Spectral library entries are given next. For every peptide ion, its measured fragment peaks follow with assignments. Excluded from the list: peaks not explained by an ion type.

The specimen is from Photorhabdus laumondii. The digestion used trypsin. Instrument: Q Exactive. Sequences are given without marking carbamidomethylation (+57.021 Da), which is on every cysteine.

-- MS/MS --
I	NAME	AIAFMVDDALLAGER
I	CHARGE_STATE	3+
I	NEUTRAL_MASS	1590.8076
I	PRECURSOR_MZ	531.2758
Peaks
- 120.081 | 19 (imm(F))
- 157.134 | 57 (a2)
- 158.091 | 4 (y1-NH3)
- 175.119 | 23 (y1)
- 185.129 | 35 (b2)
- 187.072 | 4 (internal DA)
- 191.118 | 10 (internal AF-CO)
- 203.121 | 11 (internal MV-CO)
- 219.113 | 15 (internal AF)
- 231.116 | 4 (internal MV)
- 251.121 | 7 (internal FM-CO)
- 256.166 | 15 (b3)
- 273.156 | 5 (y5++)
- 279.118 | 5 (internal FM)
- 302.099 | 5 (internal DDA)
- 344.156 | 5 (y3-NH3)
- 350.154 | 9 (internal AFM)
- 361.183 | 49 (y3)
- 403.236 | 7 (b4)
- 415.191 | 7 (y4-NH3)
- 432.221 | 100 (y4)
- 534.275 | 6 (b5)
- 545.305 | 80 (y5)
- 658.389 | 22 (y6)
- 729.427 | 9 (y7)
- 844.453 | 9 (y8)
- 863.399 | 10 (b8)
- 934.432 | 9 (b9)
- 959.481 | 21 (y9)
- 1058.546 | 14 (y10)
- 1189.590 | 5 (y11)
Est. probability: 0.99

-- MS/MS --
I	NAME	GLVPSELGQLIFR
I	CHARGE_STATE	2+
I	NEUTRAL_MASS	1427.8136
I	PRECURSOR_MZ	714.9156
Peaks
- 120.081 | 7 (imm(F))
- 143.118 | 22 (a2)
- 157.097 | 10 (internal PS-CO)
- 167.082 | 6 (internal PS-H2O)
- 171.113 | 41 (b2)
- 175.119 | 13 (y1)
- 185.092 | 17 (internal PS)
- 197.129 | 4 (internal VP)
- 270.181 | 12 (b3)
- 296.124 | 12 (internal PSE-H2O)
- 314.135 | 20 (internal PSE)
- 322.188 | 11 (y2)
- 427.219 | 10 (internal PSEL)
- 435.272 | 7 (y3)
- 548.357 | 8 (y4)
- 571.323 | 7 (y10-H2O++)
- 580.328 | 74 (y10++)
- 676.414 | 6 (y5)
- 733.436 | 42 (y6)
- 846.521 | 26 (y7)
- 975.563 | 20 (y8)
- 1062.597 | 36 (y9)
- 1159.649 | 100 (y10)
Est. probability: 0.99

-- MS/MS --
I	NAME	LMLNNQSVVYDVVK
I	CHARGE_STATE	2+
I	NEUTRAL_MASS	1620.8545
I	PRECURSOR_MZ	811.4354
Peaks
- 129.103 | 15 (y1-H2O)
- 130.087 | 10 (y1-NH3)
- 136.076 | 16 (imm(Y))
- 147.113 | 27 (y1)
- 217.137 | 100 (a2)
- 228.135 | 22 (internal LN)
- 243.109 | 9 (internal NQ)
- 245.132 | 98 (b2)
- 246.182 | 22 (y2)
- 342.178 | 10 (internal LNN)
- 345.250 | 15 (y3)
- 357.150 | 8 (internal NNQ)
- 358.217 | 10 (b3)
- 378.166 | 12 (internal VYD)
- 460.277 | 31 (y4)
- 477.234 | 11 (internal VVYD)
- 569.275 | 10 (b5-NH3)
- 586.300 | 9 (b5)
- 623.341 | 50 (y5)
- 697.337 | 8 (b6-NH3)
- 722.409 | 58 (y6)
- 802.924 | 8 (precursor-NH3++)
- 821.477 | 35 (y7)
- 908.510 | 89 (y8)
- 1019.544 | 13 (y9-NH3)
- 1036.570 | 24 (y9)
- 1133.580 | 8 (y10-NH3)
- 1150.612 | 37 (y10)
- 1247.627 | 13 (y11-NH3)
- 1264.656 | 51 (y11)
- 1360.709 | 10 (y12-NH3)
- 1377.742 | 30 (y12)
Est. probability: 0.99

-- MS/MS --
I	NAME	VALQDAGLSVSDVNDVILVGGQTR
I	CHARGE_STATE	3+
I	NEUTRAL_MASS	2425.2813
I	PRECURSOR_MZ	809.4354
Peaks
- 171.113 | 6 (b2)
- 175.119 | 6 (y1)
- 187.108 | 6 (internal SV)
- 230.078 | 7 (internal ND)
- 242.150 | 6 (internal LQ)
- 276.167 | 5 (y2)
- 284.197 | 5 (b3)
- 329.146 | 13 (internal DVN)
- 357.177 | 6 (internal LQD)
- 412.256 | 6 (b4)
- 461.247 | 24 (y4)
- 518.269 | 100 (y5)
- 527.284 | 8 (b5)
- 598.321 | 10 (b6)
- 617.337 | 75 (y6)
- 655.341 | 6 (b7)
- 730.421 | 73 (y7)
- 768.426 | 21 (b8)
- 837.447 | 10 (b9-H2O)
- 843.506 | 64 (y8)
- 855.458 | 7 (b9)
- 936.516 | 12 (b10-H2O)
- 942.576 | 11 (y9)
- 954.528 | 6 (b10)
- 1057.607 | 8 (y10)
- 1156.585 | 12 (b12)
- 1171.644 | 15 (y11)
- 1255.656 | 5 (b13)
- 1484.725 | 11 (b15)
Est. probability: 0.99